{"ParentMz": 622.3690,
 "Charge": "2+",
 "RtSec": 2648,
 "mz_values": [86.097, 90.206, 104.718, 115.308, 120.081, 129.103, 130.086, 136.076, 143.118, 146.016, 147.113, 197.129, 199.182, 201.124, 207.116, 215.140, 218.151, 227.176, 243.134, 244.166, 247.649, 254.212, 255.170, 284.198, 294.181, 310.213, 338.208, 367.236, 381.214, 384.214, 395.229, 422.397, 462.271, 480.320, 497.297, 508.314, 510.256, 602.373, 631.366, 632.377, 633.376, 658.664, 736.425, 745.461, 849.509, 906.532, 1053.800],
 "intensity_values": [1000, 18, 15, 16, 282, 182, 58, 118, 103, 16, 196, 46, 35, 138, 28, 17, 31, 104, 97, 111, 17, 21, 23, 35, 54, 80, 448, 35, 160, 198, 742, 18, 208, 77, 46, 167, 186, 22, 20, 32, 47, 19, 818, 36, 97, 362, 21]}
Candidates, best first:
1. [Gln->pyro-Glu]-QLLGLLLESFK (confident)
Modified residues: cyclisation to pyroglutamate on the N-terminus; Precursor mass error: +0.9 ppm; Matched intensity: 80%; Cleavages seen: 7 of 10; Precursor neutral mass: 1242.723 Da
Ion assignments: L/I immonium (86.097), F immonium (120.081), y1-H2O (129.103), y1-NH3 (130.086), y1 (147.113), a2 (197.129), int LL-CO (199.182), b2-H2O (207.116), int LE-CO (215.140), int LL (227.176), int LE (243.134), int LLG (284.198), y2 (294.181), a3 (310.213), b3 (338.208), a4 (367.236), y3 (381.214), b4 (395.229), a5 (480.320), b5 (508.314), y4 (510.256), y6 (736.425), y7 (849.509), y8 (906.532)

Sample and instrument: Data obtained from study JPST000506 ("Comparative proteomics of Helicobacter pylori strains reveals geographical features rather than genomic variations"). Digested with trypsin.